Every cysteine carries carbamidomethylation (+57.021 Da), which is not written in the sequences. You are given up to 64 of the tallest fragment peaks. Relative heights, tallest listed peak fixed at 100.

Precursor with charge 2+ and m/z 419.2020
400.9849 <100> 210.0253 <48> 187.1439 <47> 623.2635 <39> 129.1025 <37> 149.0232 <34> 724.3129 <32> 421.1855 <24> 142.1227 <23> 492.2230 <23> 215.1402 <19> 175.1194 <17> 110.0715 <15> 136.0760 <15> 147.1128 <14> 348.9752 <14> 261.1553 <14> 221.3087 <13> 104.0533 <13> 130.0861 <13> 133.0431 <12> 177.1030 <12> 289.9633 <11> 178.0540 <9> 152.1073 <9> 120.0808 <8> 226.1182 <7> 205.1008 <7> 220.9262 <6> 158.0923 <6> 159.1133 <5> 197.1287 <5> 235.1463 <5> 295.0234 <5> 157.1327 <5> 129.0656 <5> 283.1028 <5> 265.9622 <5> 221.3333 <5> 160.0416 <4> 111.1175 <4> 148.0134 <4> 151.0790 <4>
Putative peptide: LTMACNK
Conf.: very strong
Mods: only the fixed ones; Formula: C33H60N10O11S2; Theoretical neutral mass: 836.3884 Da; Precursor mass error: +1.2 ppm; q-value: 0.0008; Organism: Homo sapiens; Stretches of unproven order: none
Assigned peaks: 104.0533 M immonium | 129.1025 y1-H2O | 130.0861 y1-NH3 | 133.0431 C(cam) immonium | 147.1128 y1 | 187.1439 a2 | 197.1287 b2-H2O | 215.1402 b2 | 261.1553 y2 | 421.1855 y3 | 492.2230 y4 | 623.2635 y5 | 724.3129 y6

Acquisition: Proteins were digested with trypsin. These spectra were measured on Orbitrap Fusion. The software merged each recognised isotope cluster into one peak at charge 1.